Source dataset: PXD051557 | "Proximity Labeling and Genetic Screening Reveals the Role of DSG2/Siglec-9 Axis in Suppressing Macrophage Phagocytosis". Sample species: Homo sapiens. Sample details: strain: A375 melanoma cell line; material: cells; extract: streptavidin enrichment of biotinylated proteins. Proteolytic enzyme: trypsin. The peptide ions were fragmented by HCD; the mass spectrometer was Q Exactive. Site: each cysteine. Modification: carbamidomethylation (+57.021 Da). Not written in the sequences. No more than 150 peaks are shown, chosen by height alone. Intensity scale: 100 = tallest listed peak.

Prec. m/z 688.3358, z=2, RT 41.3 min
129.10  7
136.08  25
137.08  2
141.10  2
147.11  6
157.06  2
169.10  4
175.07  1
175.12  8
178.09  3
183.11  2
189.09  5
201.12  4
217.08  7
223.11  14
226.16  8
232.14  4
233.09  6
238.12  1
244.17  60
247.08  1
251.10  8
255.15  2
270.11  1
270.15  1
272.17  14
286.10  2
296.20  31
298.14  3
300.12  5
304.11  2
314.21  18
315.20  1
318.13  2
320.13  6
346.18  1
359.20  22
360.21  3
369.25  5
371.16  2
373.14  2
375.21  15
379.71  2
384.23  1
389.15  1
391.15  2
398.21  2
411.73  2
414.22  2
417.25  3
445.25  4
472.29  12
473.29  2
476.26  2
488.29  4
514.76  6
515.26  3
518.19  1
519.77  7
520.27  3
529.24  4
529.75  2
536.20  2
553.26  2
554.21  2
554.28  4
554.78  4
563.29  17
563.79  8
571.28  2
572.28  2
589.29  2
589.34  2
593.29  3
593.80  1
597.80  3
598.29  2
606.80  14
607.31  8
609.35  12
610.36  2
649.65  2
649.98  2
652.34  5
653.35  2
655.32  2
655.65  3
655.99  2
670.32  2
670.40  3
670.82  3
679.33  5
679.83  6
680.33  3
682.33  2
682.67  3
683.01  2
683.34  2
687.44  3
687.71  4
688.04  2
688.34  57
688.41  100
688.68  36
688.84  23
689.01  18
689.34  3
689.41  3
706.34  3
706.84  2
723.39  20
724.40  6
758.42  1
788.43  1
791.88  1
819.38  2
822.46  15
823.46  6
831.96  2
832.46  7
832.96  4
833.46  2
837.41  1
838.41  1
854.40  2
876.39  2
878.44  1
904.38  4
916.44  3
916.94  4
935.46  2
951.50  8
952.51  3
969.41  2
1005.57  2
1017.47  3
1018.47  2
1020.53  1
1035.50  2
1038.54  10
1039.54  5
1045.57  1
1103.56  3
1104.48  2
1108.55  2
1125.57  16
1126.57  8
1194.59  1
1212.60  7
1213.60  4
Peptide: YSSSEVNHLSPR, confident, 99%
Molecular formula: C58H90N18O21; Calculated mass: 1374.6528 Da; Precursor mass error: +3.1 ppm; Protein match: Discoidin, CUB and LCCL domain-containing protein 2 (DCBLD2, Q96PD2); Organism: Homo sapiens; Observed mass: 1374.657 Da; Residues whose order the peaks leave open: none
Fragment annotation: 688.34 p++, 136.08 Y immonium, 688.84 p++ 13C, 359.20 y3, 723.39 y6, 563.29 y10++, 1125.57 y10, 822.46 y7, 223.11 a2, 606.80 y11++, 272.17 y2, 472.29 y4, 609.35 y5, 1038.54 y9, 1126.57 y10 13C, 607.31 y11++ 13C, 951.50 y8, 563.79 y10++ 13C, 251.10 b2, 175.12 y1, 217.08 internal SE, 1212.60 y11, 519.77 y9++, 724.40 y6 13C, 320.13 b3-H2O, 823.46 y7 13C, 679.83 p-NH3++, 233.09 b2-H2O, 189.09 internal SE-CO, 679.33 p-H2O++, 1039.54 y9 13C, 554.78 y10-NH3++, 1213.60 y11 13C, 201.12 internal LS, 554.28 y10-H2O++, 904.38 b8, 520.27 y9++ 13C, 680.33 p-NH3++ 13C, 952.51 y8 13C, 597.80 y11-H2O++, 1017.47 b9, 689.34 p++ 13C2, 360.21 y3 13C, 411.73 y7++, 286.10 internal SSE-H2O, 183.11 internal LS-H2O, 304.11 internal SSE, 391.15 internal SSSE, 598.29 y11-NH3++, 137.08 Y immonium 13C, 255.15 y2-NH3, 554.21 b5, 476.26 y8++, 1018.47 b9 13C, 473.29 y4 13C, 157.06 internal SS-H2O, 876.39 a8, 536.20 b5-H2O, 1108.55 y10-NH3, 175.07 internal SS, 1020.53 y9-H2O, 1194.59 y11-H2O